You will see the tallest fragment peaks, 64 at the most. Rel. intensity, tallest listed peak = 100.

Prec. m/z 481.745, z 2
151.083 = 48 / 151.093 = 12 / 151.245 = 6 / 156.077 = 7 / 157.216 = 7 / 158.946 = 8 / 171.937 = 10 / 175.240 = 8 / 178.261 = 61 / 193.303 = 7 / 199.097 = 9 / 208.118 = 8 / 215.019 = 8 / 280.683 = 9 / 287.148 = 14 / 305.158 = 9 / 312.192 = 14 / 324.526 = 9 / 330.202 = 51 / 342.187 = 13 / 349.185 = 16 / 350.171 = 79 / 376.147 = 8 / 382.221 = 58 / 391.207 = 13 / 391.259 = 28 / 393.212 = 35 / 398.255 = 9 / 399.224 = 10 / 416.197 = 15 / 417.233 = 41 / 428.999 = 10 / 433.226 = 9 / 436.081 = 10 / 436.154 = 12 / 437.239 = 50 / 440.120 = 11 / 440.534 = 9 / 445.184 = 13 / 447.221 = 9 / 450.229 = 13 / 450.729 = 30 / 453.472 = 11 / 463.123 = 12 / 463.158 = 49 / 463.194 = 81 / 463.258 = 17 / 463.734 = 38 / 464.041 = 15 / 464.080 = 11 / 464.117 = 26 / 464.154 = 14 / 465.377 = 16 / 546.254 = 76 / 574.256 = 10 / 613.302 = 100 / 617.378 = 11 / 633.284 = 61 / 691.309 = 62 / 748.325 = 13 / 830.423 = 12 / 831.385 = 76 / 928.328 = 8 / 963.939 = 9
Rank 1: YPDVASPTL (prob. 95%)
Chemical formula: C44H67N9O15
Calculated mass: 961.4757 Da
Matched intensity: 22%
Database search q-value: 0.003
Source protein: Neuron navigator 2 (NAV2, Q8IVL1)
Protein positions: 1314-1322
Taxon: Homo sapiens
Order taken from the database: Y1-D3, V4-A5, P7-T8
Identified fragments:
- y3-18, 312.192
- y3, 330.202
- b3, 376.147
- y4-18, 399.224
- y4, 417.233
- b5, 546.254
- b6, 633.284
- b8, 831.385

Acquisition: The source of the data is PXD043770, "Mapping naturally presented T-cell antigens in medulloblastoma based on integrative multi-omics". Origin (species): Homo sapiens. Sample conditions: material: brain tumor tissue; clinical group: medulloblastoma; extract: HLA class I immunoprecipitation (W6/32). Which protease was used? None; the peptides were measured undigested. Measured on Orbitrap Fusion Lumos (CID).